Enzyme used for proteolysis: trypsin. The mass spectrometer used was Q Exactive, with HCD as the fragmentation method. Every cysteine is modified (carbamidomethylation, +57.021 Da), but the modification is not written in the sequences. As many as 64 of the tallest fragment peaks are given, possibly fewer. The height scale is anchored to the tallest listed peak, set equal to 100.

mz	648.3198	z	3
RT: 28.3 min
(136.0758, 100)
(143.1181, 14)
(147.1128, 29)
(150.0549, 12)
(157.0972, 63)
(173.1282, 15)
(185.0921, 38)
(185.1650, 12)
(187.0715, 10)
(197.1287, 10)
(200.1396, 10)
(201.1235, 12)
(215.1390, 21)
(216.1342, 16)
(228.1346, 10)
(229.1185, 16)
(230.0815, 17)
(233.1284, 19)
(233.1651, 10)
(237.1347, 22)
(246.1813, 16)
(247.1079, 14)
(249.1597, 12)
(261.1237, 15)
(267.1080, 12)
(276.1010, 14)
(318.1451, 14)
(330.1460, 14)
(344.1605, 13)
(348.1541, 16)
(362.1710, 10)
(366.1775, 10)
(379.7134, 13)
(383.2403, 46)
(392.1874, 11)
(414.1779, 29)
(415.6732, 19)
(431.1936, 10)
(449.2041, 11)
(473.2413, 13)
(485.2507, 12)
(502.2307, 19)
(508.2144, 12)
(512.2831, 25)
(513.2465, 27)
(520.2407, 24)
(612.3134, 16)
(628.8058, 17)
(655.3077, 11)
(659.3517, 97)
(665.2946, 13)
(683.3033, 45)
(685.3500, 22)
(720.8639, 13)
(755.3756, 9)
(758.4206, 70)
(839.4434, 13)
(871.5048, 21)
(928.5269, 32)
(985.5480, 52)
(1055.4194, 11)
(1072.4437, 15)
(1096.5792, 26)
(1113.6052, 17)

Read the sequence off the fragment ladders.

With m/z 648.3198 and charge 3+, the precursor has a neutral mass of 1941.938 Da.

y series, reading in from the C-terminus, initial value water plus a proton (19.018):
y1 147.1128: +128.0950 = K
y2 246.1813: +99.0685 = V
y3 383.2403: +137.0590 = H
y4 512.2831: +129.0428 = E
y5 659.3517: +147.0686 = F
y6 758.4206: +99.0689 = V
y7 871.5048: +113.0842 = L/I
y8 928.5269: +57.0221 = G
y9 985.5480: +57.0211 = G
y10 1113.6052: +128.0572 = Q
Delta mass, final y ion to intact peptide (MH+): 829.34 = a gap that this step does not resolve

From the N-terminus, the b series, with one proton (1.007) as its origin:
b2 185.0921: +184.0848 = maybe P + S; order not shown
b3 348.1541: +163.0620 = Y
b4 449.2041: +101.0500 = T
b5 520.2407: +71.0366 = A
b6 683.3033: +163.0626 = Y
b(n) 1072.4437: +389.1404 = a gap that this step does not resolve

Joining the ladders at b 683.3033 and y 1113.6052: 147.04 = M(+15.99)

Result: <gap 184.0848>YTAYM[Oxidation]QGGLVFEHVK, incomplete where a mass is shown. L stands for leucine or isoleucine, which have the same mass.

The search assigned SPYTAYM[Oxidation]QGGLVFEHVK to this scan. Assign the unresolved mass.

Gap 184.0848 -> SP (184.085)
The whole peptide comes to 1941.929 Da, against 1941.938 measured.

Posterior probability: 90%
Also possible: PSYTAYM[Oxidation]QGGLVFEHVK - 10%
Fragment matches, assuming the first:
* 136.0758 = immonium Y
* 147.1128 = y1+
* 157.0972 = a2+
* 185.0921 = b2+
* 228.1346 = internal GGL
* 233.1284 = internal PY-CO
* 237.1347 = internal HV
* 246.1813 = y2+
* 261.1237 = internal PY
* 267.1080 = internal EH
* 276.1010 = internal M[Oxidation]Q
* 330.1460 = b3-H2O+
* 344.1605 = internal PYT-H2O
* 348.1541 = b3+
* 362.1710 = internal PYT
* 366.1775 = internal EHV
* 379.7134 = y6++
* 383.2403 = y3+
* 414.1779 = internal FEH
* 431.1936 = b4-H2O+
* 449.2041 = b4+
* 502.2307 = b5-H2O+
* 512.2831 = y4+
* 513.2465 = internal VFEH
* 520.2407 = b5+
* 655.3077 = a6+
* 659.3517 = y5+
* 665.2946 = b6-H2O+
* 683.3033 = b6+
* 758.4206 = y6+
* 871.5048 = y7+
* 928.5269 = y8+
* 985.5480 = y9+
* 1055.4194 = b10-NH3+
* 1072.4437 = b10+
* 1096.5792 = y10-NH3+
* 1113.6052 = y10+